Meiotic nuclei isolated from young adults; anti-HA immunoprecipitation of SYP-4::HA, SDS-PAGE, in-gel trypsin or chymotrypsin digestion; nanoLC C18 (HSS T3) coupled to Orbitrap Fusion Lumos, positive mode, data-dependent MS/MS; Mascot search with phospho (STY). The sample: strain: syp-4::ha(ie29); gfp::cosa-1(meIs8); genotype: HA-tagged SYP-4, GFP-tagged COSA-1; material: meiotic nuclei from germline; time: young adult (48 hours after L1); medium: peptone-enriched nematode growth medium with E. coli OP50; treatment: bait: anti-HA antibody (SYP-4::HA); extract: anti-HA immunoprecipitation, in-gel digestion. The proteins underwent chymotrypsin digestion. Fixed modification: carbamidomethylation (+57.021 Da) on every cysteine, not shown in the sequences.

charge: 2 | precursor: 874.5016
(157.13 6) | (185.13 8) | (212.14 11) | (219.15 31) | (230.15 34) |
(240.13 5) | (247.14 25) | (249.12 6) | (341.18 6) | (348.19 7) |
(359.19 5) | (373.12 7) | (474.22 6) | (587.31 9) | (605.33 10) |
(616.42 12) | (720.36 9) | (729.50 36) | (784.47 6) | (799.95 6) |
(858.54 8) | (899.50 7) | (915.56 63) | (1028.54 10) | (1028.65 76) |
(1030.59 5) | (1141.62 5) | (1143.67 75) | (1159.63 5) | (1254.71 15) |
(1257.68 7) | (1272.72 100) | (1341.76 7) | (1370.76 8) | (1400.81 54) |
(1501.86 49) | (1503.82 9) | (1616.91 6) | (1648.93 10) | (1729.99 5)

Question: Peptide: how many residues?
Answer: 15 residues long.

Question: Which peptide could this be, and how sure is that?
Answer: VFTKEDLGEIRSKLL (0.99)

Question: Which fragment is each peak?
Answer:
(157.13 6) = unknown | (185.13 8) = unknown | (212.14 11) = int TK-H2O | (219.15 31) = a2 | (230.15 34) = int TK |
(240.13 5) = unknown | (247.14 25) = b2 | (249.12 6) = int FT | (341.18 6) = int TKE-H2O | (348.19 7) = b3 |
(359.19 5) = int TKE | (373.12 7) = unknown | (474.22 6) = int TKED | (587.31 9) = b5-H2O | (605.33 10) = b5 |
(616.42 12) = y5 | (720.36 9) = b6 | (729.50 36) = y6 | (784.47 6) = unknown | (799.95 6) = b14-H2O++ |
(858.54 8) = y7 | (899.50 7) = unknown | (915.56 63) = y8 | (1028.54 10) = unknown | (1028.65 76) = y9 |
(1030.59 5) = unknown | (1141.62 5) = unknown | (1143.67 75) = y10 | (1159.63 5) = unknown | (1254.71 15) = y11-H2O |
(1257.68 7) = unknown | (1272.72 100) = y11 | (1341.76 7) = unknown | (1370.76 8) = unknown | (1400.81 54) = y12 |
(1501.86 49) = y13 | (1503.82 9) = b13 | (1616.91 6) = b14 | (1648.93 10) = y14 | (1729.99 5) = unknown

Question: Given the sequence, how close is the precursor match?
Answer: m/z calculated: 874.5013. Resulting error: +0.4 ppm.

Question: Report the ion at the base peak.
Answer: Peak m/z 1272.72 -> y11: the last 11 residues (EDLGEIRSKLL), charge 1+.

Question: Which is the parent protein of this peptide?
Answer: Large ribosomal subunit protein uL10 (rplp-0, Q93572), residues 89 to 103.

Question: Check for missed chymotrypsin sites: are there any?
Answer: 3 missed: after F2, L7 and L14.